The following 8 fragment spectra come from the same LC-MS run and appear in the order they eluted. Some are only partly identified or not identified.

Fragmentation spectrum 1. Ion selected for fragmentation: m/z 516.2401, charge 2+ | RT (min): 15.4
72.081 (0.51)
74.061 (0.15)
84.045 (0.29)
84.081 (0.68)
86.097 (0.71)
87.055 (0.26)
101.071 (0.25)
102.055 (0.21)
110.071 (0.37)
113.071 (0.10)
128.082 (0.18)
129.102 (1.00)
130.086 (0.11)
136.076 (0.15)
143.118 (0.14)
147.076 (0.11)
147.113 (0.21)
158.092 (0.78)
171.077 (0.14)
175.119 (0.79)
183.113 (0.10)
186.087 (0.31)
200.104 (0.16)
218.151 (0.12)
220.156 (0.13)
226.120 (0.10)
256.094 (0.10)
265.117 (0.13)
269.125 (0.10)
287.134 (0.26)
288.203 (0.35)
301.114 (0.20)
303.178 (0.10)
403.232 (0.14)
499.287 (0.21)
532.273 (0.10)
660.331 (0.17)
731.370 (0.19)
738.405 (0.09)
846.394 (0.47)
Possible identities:
* (cam)-GADAQEDLR: 60%
Matched peaks:
y1 175.119
y2 288.203
y3 403.232
y4 532.273
y5 660.331
y6 731.370
y7 846.394
b2 186.087
b3 301.114
a1 87.055
a2 158.092
AQ internal 200.104
Imm-E-H2O 84.045
Imm-L/I 86.097
Imm-Q 101.071
Imm-E 102.055

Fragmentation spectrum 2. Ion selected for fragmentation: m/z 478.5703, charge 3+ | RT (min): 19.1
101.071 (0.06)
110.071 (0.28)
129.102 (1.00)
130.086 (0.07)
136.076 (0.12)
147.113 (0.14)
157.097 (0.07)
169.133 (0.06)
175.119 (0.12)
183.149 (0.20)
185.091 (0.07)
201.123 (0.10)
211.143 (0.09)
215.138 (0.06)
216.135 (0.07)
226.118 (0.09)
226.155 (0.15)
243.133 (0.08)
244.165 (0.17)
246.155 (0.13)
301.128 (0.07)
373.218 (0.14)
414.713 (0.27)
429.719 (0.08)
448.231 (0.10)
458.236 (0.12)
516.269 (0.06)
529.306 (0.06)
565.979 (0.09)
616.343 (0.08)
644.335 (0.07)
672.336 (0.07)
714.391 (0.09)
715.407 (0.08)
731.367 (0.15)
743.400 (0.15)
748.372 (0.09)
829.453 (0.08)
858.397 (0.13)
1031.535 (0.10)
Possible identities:
* HYQGTVDK(cam)LC(cam)R: 25%
* HYQGTVD(cam)KLC(cam)R: 10%
Positional isomers that this scan does not fully resolve.
Matched peaks under the best match:
y1 175.119
y3 448.231
y5 748.372
b2 301.128
Imm-Q 101.071
Imm-H 110.071
Imm-Y 136.076

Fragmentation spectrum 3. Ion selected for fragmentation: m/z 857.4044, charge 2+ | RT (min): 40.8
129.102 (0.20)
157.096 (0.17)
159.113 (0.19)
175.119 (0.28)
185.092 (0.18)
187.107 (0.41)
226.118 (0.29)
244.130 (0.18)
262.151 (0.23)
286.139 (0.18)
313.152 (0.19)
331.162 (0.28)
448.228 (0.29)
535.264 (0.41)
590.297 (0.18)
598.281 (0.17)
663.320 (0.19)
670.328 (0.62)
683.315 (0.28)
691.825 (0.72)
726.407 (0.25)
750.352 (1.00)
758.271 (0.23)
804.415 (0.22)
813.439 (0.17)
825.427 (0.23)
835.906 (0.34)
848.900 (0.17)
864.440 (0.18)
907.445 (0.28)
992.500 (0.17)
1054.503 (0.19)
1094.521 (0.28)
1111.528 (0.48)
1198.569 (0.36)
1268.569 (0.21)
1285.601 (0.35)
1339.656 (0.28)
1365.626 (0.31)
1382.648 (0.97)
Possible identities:
* VSGSPSSGFRSQ(deam)SWSR at M+1: 90%
Calculated mass: 1711.7914 Da
Protein: Neurofilament medium polypeptide (NEFM, P07197)
Order not fixed by the main ion series: V1-S2, R10-Q12
Matched peaks:
y1 175.119
y2 262.151
y3 448.228
y4 535.264
y7 907.445
y8 1054.503
y9 1111.528
y10 1198.569
y11 1285.601
y12 1382.648
y12^2 691.825
b2 187.107
b3 244.130
b4 331.162
y11-NH3 1268.569
y12-NH3 1365.626
y12-NH3^2 683.315
b3-H2O 226.118
b4-H2O 313.152
a2 159.113
SP-CO internal 157.096
SP internal 185.092

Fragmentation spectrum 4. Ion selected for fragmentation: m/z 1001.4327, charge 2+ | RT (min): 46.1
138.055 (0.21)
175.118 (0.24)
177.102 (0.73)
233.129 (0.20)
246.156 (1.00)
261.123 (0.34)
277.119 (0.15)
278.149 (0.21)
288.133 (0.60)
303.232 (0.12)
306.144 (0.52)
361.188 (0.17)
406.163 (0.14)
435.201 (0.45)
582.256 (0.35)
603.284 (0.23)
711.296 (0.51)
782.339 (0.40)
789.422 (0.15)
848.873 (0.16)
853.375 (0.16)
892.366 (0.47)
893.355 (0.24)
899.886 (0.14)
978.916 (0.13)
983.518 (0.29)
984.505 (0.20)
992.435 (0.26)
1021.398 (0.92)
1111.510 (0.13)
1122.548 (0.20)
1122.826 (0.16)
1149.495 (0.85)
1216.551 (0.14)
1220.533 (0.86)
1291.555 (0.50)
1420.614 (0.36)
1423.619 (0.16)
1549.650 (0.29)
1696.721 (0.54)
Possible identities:
* (cam)-FTFEEAAKEC(cam)ENQDAR: 75%
Matched peaks:
y1 175.118
y2 246.156
y3 361.188
y5 603.284
y7 892.366
y8 1021.398
y9 1149.495
y10 1220.533
y11 1291.555
y12 1420.614
y13 1549.650
y14 1696.721
y14^2 848.873
b2 306.144
b4 582.256
b5 711.296
b6 782.339
b7 853.375
b2-H2O 288.133
b3-H2O 435.201
a1 177.102
a2 278.149
p-H2O^2 992.435
FE internal 277.119
FEE internal 406.163

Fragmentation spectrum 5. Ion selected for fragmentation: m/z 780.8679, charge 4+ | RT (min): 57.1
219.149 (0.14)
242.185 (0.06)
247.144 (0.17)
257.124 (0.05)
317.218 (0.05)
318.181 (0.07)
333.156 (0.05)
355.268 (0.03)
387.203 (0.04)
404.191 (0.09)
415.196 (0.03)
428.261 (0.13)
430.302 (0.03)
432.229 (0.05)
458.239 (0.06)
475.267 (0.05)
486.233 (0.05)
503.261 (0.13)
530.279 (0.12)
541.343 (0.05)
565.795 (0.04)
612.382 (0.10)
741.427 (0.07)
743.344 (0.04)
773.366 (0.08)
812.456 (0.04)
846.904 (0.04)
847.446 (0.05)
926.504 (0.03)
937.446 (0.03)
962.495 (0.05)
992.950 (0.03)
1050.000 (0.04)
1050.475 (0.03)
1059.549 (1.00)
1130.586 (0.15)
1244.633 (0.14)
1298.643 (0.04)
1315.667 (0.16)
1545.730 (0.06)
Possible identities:
* AQLEALTEHC(cam)HQLVDQC(cam)C(cam)NAEALPVGR at M+1: 90%
Calculated mass: 3118.4383 Da
Protein: Sulfotransferase 4A1 (SULT4A1, Q9BR01)
Order not fixed by the main ion series: A1-Q16, P24-R27
Matched peaks:
y4 428.261
y5 541.343
y6 612.382
y7 741.427
y8 812.456
y9 926.504
b16^2 937.446

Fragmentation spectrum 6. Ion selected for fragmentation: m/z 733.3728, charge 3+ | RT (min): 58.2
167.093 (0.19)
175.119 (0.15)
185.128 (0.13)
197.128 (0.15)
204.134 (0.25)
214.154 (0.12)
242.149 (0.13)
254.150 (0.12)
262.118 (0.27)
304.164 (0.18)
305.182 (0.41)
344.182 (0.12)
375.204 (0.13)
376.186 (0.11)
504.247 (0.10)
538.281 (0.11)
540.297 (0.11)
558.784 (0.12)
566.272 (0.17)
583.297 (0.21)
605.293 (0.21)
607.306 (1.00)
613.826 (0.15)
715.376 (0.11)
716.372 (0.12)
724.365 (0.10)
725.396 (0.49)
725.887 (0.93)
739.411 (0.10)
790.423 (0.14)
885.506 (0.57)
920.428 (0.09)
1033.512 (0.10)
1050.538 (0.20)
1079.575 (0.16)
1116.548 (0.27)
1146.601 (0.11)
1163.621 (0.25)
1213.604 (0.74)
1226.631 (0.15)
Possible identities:
* W(diox)LAESPVGLPPEEEDKLTR: 35%
Matched peaks:
y1 175.119
y9 1116.548
y9^2 558.784
y10 1213.604
y10^2 607.306
y14^2 790.423
a2 304.164
a3 375.204
PVG internal 254.150

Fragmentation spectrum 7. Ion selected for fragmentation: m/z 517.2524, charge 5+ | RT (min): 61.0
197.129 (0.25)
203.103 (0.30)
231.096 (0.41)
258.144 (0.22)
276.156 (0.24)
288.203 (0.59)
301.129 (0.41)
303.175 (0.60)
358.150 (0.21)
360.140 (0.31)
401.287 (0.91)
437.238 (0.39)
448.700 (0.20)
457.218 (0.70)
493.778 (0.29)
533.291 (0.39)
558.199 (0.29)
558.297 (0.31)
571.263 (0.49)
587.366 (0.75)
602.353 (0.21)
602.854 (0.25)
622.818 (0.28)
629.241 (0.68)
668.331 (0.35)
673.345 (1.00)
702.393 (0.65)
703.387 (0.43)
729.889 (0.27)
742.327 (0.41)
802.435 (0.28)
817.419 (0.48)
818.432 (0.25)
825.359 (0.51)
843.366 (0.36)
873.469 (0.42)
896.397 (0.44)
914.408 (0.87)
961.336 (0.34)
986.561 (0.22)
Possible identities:
* HYGVNC(cam)DDWLLRLM(ox)C(cam)GGVEIR at M+3: 35%
Matched peaks:
y2 288.203
b2 301.129
b3 358.150
b4 457.218
b5 571.263
b8 961.336

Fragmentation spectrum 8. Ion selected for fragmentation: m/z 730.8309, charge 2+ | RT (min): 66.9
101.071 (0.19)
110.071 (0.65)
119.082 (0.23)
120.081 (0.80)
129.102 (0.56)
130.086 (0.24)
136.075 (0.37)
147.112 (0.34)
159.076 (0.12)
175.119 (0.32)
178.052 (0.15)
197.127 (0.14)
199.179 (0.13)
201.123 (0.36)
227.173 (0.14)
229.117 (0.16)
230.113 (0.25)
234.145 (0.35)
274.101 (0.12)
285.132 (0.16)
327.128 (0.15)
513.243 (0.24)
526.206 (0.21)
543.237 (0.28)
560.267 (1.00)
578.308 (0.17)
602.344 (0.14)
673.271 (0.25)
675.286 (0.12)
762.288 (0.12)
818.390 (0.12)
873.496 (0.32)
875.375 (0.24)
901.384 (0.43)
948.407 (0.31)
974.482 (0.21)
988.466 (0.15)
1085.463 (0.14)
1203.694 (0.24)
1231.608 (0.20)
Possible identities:
* DLFHC(cam)IDPNDSK: 99%
Calculated mass: 1459.6402 Da
Precursor error: +4.8 ppm
Protein: Prostaglandin E synthase 3 (PTGES3, Q15185)
Order not fixed by the main ion series: D1-L2, P8-D10
Matched peaks:
y1 147.112
y2 234.145
y5 560.267
y6 675.286
y8 948.407
y9 1085.463
y9^2 543.237
b2 229.117
b4 513.243
b5 673.271
b7 901.384
y1-H2O 129.102
y1-NH3 130.086
a2 201.123
FH internal 285.132
DPN internal 327.128
HC(cam)ID internal 526.206
Imm-H 110.071
Imm-F 120.081

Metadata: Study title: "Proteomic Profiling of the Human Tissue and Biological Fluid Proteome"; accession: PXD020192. Sample organism: Homo sapiens. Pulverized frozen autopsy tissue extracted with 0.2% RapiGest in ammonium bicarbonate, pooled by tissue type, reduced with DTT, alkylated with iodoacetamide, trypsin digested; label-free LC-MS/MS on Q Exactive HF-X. Conditions of this sample: material: frontal cortex; clinical group: normal. Peptides were produced with trypsin as the protease. How were the ions fragmented? By HCD.